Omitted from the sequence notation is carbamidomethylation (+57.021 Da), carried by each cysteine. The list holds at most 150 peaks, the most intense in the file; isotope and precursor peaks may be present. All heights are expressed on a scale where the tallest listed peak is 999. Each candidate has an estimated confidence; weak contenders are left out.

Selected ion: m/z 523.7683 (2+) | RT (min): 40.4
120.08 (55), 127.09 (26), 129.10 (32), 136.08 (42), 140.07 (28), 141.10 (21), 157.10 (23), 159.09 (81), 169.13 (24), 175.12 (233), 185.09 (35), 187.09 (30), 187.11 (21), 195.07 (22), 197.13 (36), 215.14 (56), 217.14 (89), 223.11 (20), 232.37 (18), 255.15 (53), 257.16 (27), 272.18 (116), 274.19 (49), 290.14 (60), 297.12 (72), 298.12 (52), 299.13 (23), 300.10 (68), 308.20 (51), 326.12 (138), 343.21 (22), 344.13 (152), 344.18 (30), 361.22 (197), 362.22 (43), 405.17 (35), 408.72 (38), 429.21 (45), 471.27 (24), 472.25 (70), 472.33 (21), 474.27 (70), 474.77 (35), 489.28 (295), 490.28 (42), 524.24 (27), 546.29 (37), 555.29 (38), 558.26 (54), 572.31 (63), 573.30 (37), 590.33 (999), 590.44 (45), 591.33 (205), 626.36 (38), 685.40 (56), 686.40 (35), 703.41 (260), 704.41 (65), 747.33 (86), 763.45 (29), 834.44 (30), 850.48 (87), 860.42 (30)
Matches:
#1 (-17.03)-QTMLTQSVR - 99%
Mods: cyclisation to pyroglutamate on the N-terminus | Calculated monoisotopic mass: 1045.5226 Da | Bond coverage: 7 of 8 | Protein match: Cartilage intermediate layer protein 1 (CILP, O75339) | Location: 23-31 | Precursor neutral mass: 1045.522 Da
Assignments:
m/z 175.12: y1
m/z 274.19: y2
m/z 361.22: y3
m/z 489.28: y4
m/z 590.33: y5
m/z 703.41: y6
m/z 834.44: y7
m/z 344.13: b3
m/z 558.26: b5
m/z 257.16: y2-NH3
m/z 343.21: y3-H2O
m/z 471.27: y4-H2O
m/z 472.25: y4-NH3
m/z 572.31: y5-H2O
m/z 573.30: y5-NH3
m/z 685.40: y6-H2O
m/z 408.72: y7-H2O++
m/z 195.07: b2-H2O
m/z 326.12: b3-H2O
m/z 185.09: a2
m/z 187.11: int SV
m/z 197.13: int LT-H2O
m/z 215.14: int LT
m/z 362.22: y3 isotope
m/z 490.28: y4 isotope
m/z 591.33: y5 isotope
m/z 686.40: y6-H2O isotope
m/z 704.41: y6 isotope

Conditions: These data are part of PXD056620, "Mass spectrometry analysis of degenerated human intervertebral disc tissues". The sample material stems from Homo sapiens. Proteins were digested with trypsin. The measurements used Q Exactive HF as the mass spectrometer and HCD for fragmentation.